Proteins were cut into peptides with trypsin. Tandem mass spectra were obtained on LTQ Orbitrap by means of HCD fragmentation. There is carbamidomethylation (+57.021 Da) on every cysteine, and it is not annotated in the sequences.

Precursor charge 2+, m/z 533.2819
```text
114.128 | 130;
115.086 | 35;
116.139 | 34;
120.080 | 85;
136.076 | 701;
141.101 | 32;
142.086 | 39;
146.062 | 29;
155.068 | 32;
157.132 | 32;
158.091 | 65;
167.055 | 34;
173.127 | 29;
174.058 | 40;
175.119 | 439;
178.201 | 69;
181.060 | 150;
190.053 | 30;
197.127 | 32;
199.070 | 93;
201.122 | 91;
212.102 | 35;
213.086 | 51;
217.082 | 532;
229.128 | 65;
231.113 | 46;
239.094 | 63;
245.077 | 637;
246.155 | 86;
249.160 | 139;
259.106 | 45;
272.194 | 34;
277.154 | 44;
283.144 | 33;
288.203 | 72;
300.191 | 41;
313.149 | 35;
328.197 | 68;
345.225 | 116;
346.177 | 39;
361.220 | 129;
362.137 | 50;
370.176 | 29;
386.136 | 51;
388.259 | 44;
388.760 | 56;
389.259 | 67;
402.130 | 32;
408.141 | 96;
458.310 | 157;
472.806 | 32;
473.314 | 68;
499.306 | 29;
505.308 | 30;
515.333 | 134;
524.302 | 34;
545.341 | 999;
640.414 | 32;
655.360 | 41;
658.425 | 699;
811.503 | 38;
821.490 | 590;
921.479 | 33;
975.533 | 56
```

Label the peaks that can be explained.
175.119: y1 +R, 246.155: y2 +A, 345.225: y3 +V, 458.310: y4 +L, 545.341: y5 +S, 658.425: y6 +L, 821.490: y7 +Y, 245.077: b2 +DE, 408.141: b3 +Y, 158.091: y1-NH3, 229.128: y2-NH3, 328.197: y3-NH3, 640.414: y6-H2O, 217.082: a2, 173.127: int(LS-CO), 201.122: int(LS), 249.160: int(YL-CO), 277.154: int(YL), 300.191: int(SLV), 136.076: Y immonium

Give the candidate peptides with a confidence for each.
DEYLSLVAR - confident

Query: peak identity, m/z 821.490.
m/z 821.490 is identified as y7, representing the last 7 residues (YLSLVAR), charge 1+.

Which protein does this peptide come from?
Mediator of RNA polymerase II transcription subunit 15 (Med15, Q924H2), residues 53 to 61.

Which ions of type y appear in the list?
y1, y2, y3, y4, y5, y6 and y7.